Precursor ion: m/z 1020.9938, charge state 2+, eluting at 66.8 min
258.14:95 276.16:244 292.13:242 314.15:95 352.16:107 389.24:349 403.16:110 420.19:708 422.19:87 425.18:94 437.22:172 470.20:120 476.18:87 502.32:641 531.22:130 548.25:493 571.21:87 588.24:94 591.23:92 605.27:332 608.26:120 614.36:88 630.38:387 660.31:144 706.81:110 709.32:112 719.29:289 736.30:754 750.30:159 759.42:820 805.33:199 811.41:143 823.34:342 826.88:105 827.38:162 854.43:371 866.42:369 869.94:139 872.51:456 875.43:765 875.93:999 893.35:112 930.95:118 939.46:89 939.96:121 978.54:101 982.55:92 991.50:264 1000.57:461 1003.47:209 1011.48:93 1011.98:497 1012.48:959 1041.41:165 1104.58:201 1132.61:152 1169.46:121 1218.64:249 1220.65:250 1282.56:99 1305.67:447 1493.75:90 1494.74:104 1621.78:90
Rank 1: YQQQGMSSMQLEQLIEK - 99%
Modifications: none
Elemental formula: C86H141N23O30S2
Calculated mass: 2039.9656 Da
Error: +3.6 ppm
Share of listed intensity explained: 78%
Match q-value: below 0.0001
Neutral mass: 2039.973 Da
Order taken from the database: S8-M9, E16-K17
Matched peaks: 276.16 = y2, 389.24 = y3, 502.32 = y4, 630.38 = y5, 759.42 = y6, 872.51 = y7, 1000.57 = y8, 1218.64 = y10, 1305.67 = y11, 1493.75 = y13, 1621.78 = y14, 811.41 = y14(2+), 875.43 = y15(2+), 939.46 = y16(2+), 292.13 = b2, 420.19 = b3, 548.25 = b4, 605.27 = b5, 736.30 = b6, 823.34 = b7, 1041.41 = b9, 1169.46 = b10, 1282.56 = b11, 258.14 = y2-18, 982.55 = y8-18, 866.42 = y15-18(2+), 930.95 = y16-17(2+), 403.16 = b3-17, 531.22 = b4-17, 588.24 = b5-17, 719.29 = b6-17, 805.33 = b7-18, 893.35 = b8-17, 1011.98 = p-18(2+), 1012.48 = p-17(2+), 314.15 = QQG internal, 875.93 = y15(2+) isotope, 939.96 = y16(2+) isotope, 1494.74 = y13 isotope

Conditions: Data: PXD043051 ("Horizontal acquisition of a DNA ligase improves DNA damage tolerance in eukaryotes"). Species of origin: Adineta vaga. Experimental condition: material: whole animal soluble protein extract. Enzyme: trypsin. MS used: timsTOF Pro.